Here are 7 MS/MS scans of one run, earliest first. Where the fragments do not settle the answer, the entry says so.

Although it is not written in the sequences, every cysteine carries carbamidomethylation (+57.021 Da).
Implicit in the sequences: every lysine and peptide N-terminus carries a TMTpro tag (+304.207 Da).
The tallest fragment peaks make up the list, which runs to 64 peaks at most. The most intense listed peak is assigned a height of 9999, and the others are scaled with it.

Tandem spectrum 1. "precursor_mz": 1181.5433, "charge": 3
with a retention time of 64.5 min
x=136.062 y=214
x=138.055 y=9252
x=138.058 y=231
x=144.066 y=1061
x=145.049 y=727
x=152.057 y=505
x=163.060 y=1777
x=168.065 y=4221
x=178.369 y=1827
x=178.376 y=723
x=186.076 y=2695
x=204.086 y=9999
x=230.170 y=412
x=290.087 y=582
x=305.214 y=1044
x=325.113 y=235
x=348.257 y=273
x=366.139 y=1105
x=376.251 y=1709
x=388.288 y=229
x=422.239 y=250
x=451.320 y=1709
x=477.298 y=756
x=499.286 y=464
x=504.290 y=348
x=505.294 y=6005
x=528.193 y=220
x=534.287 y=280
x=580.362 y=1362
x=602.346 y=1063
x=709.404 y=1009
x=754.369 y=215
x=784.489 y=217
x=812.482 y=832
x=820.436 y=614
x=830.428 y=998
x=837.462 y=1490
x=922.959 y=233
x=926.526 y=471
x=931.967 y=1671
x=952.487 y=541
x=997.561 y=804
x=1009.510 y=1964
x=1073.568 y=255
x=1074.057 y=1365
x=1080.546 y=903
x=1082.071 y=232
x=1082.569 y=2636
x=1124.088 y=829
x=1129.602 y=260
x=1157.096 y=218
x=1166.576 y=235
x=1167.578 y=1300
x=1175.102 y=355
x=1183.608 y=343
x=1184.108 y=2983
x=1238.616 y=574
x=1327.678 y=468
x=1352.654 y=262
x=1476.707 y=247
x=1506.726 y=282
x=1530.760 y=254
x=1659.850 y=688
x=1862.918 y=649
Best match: AEPPLN[Glycan:HexNAc2Hex6]ASAGDQEEK
Reliability: 90%
Modifications: an N-glycan of composition HexNAc2Hex6 on N6
Molecular formula: C132[13C]14H238N22[15N]4O73
Calculated mass: 3541.6062 Da
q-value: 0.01
Precursor neutral mass: 3541.608 Da
Labelled peaks: 451.320 [y1 +K], 580.362 [y2 +E], 709.404 [y3 +E], 837.462 [y4 +Q], 952.487 [y5 +D], 1009.510 [y6 +G], 1080.546 [y7 +A], 1167.578 [y8 +S], 1238.616 [y9 +A], 1352.654 [y10 +N], 1659.850 [y13 +PPL], 830.428 [y13++], 376.251 [b1 +A], 505.294 [b2 +E], 602.346 [b3 +P], 812.482 [b5 +PL], 926.526 [b6 +N], 997.561 [b7 +A], 1327.678 [b11], 820.436 [y4-NH3], 348.257 [a1], 477.298 [a2], 784.489 [a5], 138.055 [HexNAc fragment oxonium], 144.066 [HexNAc fragment oxonium], 168.065 [HexNAc-2H2O oxonium], 186.076 [HexNAc-H2O oxonium], 204.086 [HexNAc oxonium], 366.139 [HexHexNAc oxonium], 528.193 [Hex2HexNAc oxonium], 1082.569 [Y0++], 1184.108 [Y1++], 422.239 [int(PPLN)], 305.214 [tag ion]

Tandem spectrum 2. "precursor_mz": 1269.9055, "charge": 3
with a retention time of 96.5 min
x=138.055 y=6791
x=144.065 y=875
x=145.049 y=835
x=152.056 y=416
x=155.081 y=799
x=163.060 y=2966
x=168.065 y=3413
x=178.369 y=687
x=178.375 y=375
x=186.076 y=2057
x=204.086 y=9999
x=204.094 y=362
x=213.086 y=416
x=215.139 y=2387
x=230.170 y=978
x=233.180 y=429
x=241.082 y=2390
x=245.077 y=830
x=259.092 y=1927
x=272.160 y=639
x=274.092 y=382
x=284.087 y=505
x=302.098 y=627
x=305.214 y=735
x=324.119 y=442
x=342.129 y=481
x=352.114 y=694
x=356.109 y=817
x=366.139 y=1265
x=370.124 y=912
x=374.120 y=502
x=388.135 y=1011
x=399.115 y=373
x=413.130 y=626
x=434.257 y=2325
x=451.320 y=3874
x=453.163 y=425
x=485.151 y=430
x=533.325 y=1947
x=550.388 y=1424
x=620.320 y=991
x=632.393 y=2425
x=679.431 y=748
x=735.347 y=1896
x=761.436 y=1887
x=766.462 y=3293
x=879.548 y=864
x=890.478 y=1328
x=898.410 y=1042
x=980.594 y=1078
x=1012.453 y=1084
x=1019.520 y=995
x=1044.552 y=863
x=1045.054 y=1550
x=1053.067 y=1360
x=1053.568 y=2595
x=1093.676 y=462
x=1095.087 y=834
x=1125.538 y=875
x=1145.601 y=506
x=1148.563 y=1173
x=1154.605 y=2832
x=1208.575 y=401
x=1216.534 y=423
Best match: EADDYN[Glycan:HexNAc2Hex8]LTISEVK
Reliability: 90%
Modifications: an N-glycan of composition HexNAc2Hex8 on N6
Molecular formula: C144[13C]14H257N19[15N]4O82
Calculated mass: 3806.6998 Da
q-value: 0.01
Precursor neutral mass: 3806.695 Da
Labelled peaks: 451.320 [y1 +K], 550.388 [y2 +V], 679.431 [y3 +E], 766.462 [y4 +S], 879.548 [y5 +I], 980.594 [y6 +T], 1093.676 [y7 +L], 434.257 [b1 +E], 620.320 [b3 +AD], 735.347 [b4 +D], 898.410 [b5 +Y], 1012.453 [b6 +N], 1125.538 [b7 +L], 1208.575 [b8-H2O], 138.055 [HexNAc fragment oxonium], 144.065 [HexNAc fragment oxonium], 168.065 [HexNAc-2H2O oxonium], 186.076 [HexNAc-H2O oxonium], 204.086 [HexNAc oxonium], 366.139 [HexHexNAc oxonium], 1053.067 [Y0++], 1154.605 [Y1++], 215.139 [int(LT)], 302.098 [int(ADD)], 305.214 [tag ion], 1053.568 [Y0++ M+1]

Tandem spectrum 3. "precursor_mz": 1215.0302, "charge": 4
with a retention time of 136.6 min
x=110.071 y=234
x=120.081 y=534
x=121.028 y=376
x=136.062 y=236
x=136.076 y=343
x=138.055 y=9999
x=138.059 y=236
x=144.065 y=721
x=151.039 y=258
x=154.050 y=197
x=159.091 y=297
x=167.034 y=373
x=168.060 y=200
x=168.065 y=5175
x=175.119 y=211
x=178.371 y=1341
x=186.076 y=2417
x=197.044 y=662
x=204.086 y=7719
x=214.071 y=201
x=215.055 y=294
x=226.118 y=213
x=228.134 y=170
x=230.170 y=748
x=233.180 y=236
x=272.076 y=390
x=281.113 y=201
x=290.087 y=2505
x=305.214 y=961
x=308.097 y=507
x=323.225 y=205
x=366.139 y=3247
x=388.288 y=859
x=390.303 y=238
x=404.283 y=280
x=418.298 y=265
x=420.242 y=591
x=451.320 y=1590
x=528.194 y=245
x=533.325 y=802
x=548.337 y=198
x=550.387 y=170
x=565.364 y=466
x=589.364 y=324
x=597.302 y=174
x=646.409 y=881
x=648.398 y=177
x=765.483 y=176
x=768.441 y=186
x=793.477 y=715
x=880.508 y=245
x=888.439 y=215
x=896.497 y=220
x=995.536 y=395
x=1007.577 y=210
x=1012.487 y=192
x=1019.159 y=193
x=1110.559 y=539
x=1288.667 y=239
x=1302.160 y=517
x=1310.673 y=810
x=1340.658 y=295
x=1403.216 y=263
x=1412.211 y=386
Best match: DLLFSDDTECLSNLQN[Glycan:HexNAc4Hex5NeuGc2]K
Reliability: 90%
Modifications: an N-glycan of composition HexNAc4Hex5NeuGc2 on N16
Molecular formula: C184[13C]14H320N30[15N]4O102S
Calculated mass: 4856.0970 Da
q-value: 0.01
Precursor neutral mass: 4856.092 Da
Labelled peaks: 451.320 [y1 +K], 565.364 [y2 +N], 1007.577 [y6], 420.242 [b1 +D], 533.325 [b2 +L], 646.409 [b3 +L], 793.477 [b4 +F], 880.508 [b5 +S], 995.536 [b6 +D], 1110.559 [b7 +D], 1340.658 [b9 +TE], 548.337 [y2-NH3], 765.483 [a4], 138.055 [HexNAc fragment oxonium], 144.065 [HexNAc fragment oxonium], 168.065 [HexNAc-2H2O oxonium], 186.076 [HexNAc-H2O oxonium], 204.086 [HexNAc oxonium], 290.087 [NeuGc-H2O oxonium], 308.097 [NeuGc oxonium], 366.139 [HexHexNAc oxonium], 528.194 [Hex2HexNAc oxonium], 1310.673 [Y0++], 1412.211 [Y1++], 228.134 [int(NL)], 120.081 [imm. F], 305.214 [tag ion]

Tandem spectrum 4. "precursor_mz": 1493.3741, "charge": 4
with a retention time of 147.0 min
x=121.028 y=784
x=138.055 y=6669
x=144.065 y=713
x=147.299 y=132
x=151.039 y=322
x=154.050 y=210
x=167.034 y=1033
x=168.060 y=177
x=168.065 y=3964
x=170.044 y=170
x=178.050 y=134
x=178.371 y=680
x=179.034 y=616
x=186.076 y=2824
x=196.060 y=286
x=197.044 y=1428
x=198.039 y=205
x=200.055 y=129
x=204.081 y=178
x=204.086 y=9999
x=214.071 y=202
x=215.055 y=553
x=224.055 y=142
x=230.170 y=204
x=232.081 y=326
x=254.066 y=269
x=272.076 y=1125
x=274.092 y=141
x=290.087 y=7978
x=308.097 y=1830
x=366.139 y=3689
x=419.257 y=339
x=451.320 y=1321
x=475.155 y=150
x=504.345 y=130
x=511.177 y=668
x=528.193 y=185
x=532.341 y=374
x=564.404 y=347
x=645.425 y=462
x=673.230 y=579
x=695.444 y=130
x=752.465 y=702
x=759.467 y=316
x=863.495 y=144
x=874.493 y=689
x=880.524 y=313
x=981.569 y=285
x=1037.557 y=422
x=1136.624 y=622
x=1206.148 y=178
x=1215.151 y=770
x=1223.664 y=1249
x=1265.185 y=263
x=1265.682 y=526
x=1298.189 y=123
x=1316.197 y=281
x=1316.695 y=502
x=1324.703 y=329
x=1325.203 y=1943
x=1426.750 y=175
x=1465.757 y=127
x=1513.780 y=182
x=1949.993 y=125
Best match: NLINDYVSNQTQGMIK with an N-glycan of about 3524 Da, composition not settled
Reliability: 90%
Precursor neutral mass: 5969.467 Da
Labelled peaks: 451.320 [y1 +K], 564.404 [y2 +I], 695.444 [y3 +M], 752.465 [y4 +G], 880.524 [y5 +Q], 981.569 [y6 +T], 419.257 [b1 +N], 532.341 [b2 +L], 645.425 [b3 +I], 759.467 [b4 +N], 874.493 [b5 +D], 1037.557 [b6 +Y], 1136.624 [b7 +V], 1223.664 [b8 +S], 1465.757 [b10 +NQ], 863.495 [y5-NH3], 504.345 [a2], 138.055 [HexNAc fragment oxonium], 144.065 [HexNAc fragment oxonium], 168.065 [HexNAc-2H2O oxonium], 186.076 [HexNAc-H2O oxonium], 204.086 [HexNAc oxonium], 290.087 [NeuGc-H2O oxonium], 308.097 [NeuGc oxonium], 366.139 [HexHexNAc oxonium], 528.193 [Hex2HexNAc oxonium], 1325.203 [Y1++], 1426.750 [Y2++]

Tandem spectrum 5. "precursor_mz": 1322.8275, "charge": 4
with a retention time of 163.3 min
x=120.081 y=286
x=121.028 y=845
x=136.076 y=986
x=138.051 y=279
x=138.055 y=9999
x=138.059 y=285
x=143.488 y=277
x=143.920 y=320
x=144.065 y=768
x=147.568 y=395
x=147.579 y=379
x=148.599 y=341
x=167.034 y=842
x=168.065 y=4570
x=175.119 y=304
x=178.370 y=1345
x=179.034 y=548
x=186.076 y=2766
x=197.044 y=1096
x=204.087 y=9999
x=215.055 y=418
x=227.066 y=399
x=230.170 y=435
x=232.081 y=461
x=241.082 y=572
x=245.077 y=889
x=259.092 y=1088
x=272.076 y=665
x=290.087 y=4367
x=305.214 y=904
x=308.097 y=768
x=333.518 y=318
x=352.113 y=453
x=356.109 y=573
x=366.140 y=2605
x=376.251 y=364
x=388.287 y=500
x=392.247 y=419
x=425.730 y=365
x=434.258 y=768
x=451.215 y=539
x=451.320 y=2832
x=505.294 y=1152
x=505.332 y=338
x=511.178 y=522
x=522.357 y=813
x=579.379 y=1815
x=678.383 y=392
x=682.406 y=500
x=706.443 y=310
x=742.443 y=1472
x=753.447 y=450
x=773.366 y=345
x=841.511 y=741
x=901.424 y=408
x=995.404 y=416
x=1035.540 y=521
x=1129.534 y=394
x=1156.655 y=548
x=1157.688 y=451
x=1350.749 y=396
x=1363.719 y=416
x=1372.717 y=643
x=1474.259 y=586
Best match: SLTFN[Glycan:HexNAc4Hex5NeuGc3]ESYQDVSEVVYGAK
Reliability: 90%
Modifications: an N-glycan of composition HexNAc4Hex5NeuGc3 on N5
Molecular formula: C206[13C]14H345N31[15N]4O112
Calculated mass: 5287.2728 Da
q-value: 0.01
Precursor neutral mass: 5287.281 Da
Labelled peaks: 451.320 [y1 +K], 522.357 [y2 +A], 579.379 [y3 +G], 742.443 [y4 +Y], 841.511 [y5 +V], 1156.655 [y8 +SEV], 392.247 [b1 +S], 505.332 [b2 +L], 753.447 [b4 +TF], 138.055 [HexNAc fragment oxonium], 144.065 [HexNAc fragment oxonium], 168.065 [HexNAc-2H2O oxonium], 186.076 [HexNAc-H2O oxonium], 204.087 [HexNAc oxonium], 290.087 [NeuGc-H2O oxonium], 308.097 [NeuGc oxonium], 366.140 [HexHexNAc oxonium], 1372.717 [Y0++], 1474.259 [Y1++], 120.081 [imm. F], 136.076 [imm. Y], 305.214 [tag ion]

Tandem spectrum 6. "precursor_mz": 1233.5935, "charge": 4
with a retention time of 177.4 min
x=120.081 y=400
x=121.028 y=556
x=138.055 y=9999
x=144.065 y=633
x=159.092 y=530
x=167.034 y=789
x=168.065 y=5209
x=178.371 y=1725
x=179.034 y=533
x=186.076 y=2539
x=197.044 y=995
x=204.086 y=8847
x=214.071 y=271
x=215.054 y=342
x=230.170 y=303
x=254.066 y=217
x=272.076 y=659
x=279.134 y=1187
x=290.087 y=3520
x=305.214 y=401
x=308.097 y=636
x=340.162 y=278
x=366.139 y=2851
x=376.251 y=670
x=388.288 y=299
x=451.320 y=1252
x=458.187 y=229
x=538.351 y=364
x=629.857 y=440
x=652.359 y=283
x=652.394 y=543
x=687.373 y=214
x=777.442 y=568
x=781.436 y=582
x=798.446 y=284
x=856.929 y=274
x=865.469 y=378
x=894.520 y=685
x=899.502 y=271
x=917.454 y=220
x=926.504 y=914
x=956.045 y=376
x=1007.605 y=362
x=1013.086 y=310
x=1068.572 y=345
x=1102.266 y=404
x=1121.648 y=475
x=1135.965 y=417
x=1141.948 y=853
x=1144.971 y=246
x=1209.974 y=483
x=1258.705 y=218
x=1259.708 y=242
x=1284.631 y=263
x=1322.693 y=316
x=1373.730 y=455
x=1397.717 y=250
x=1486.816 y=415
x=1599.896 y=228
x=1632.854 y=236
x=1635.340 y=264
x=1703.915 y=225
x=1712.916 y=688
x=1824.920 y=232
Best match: not identified
Precursor neutral mass: 4930.345 Da

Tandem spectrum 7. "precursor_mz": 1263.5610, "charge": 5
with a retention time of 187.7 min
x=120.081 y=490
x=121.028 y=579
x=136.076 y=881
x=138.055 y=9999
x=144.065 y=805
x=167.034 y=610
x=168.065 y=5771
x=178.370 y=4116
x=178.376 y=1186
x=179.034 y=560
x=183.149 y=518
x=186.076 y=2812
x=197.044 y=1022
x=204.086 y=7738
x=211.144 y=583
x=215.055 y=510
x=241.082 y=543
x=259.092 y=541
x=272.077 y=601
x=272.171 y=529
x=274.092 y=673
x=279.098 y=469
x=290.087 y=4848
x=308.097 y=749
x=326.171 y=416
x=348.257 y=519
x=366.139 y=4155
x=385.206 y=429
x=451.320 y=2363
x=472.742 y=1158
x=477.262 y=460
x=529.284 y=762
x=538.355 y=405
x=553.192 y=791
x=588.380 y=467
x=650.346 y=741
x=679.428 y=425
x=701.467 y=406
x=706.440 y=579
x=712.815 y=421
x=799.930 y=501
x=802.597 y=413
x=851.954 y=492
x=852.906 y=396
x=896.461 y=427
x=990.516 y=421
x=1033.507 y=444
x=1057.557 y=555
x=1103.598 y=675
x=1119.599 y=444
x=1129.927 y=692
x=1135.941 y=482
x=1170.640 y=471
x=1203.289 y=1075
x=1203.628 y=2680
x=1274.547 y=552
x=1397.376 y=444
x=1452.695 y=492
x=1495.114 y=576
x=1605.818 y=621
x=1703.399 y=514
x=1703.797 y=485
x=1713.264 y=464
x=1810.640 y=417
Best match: GDTHTQILEGLQFN[Glycan:HexNAc5Hex6NeuGc3]LTQTSEADIHK
Reliability: 90%
Modifications: an N-glycan of composition HexNAc5Hex6NeuGc3 on N14
Molecular formula: C245[13C]14H416N44[15N]4O131
Calculated mass: 6312.7717 Da
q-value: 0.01
Precursor neutral mass: 6312.769 Da
Labelled peaks: 451.320 [y1 +K], 588.380 [y2 +H], 701.467 [y3 +I], 1103.598 [y7], 477.262 [b2 +GD], 472.742 [b6++], 1057.557 [b7 +I], 529.284 [b7++], 1170.640 [b8 +L], 650.346 [b9++ +E], 138.055 [HexNAc fragment oxonium], 144.065 [HexNAc fragment oxonium], 168.065 [HexNAc-2H2O oxonium], 186.076 [HexNAc-H2O oxonium], 204.086 [HexNAc oxonium], 290.087 [NeuGc-H2O oxonium], 308.097 [NeuGc oxonium], 366.139 [HexHexNAc oxonium], 851.954 [Y0++++], 1203.289 [Y1+++], 120.081 [imm. F], 1203.628 [Y1+++ M+1]

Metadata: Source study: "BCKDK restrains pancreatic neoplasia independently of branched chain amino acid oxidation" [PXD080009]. The sample was taken from Mus musculus. Conditions of this sample: material: pancreas tissue; extract: phosphopeptide enrichment (Fe-NTA). For digestion, trypsin was used. Data were collected with HCD fragmentation on Orbitrap Fusion Lumos.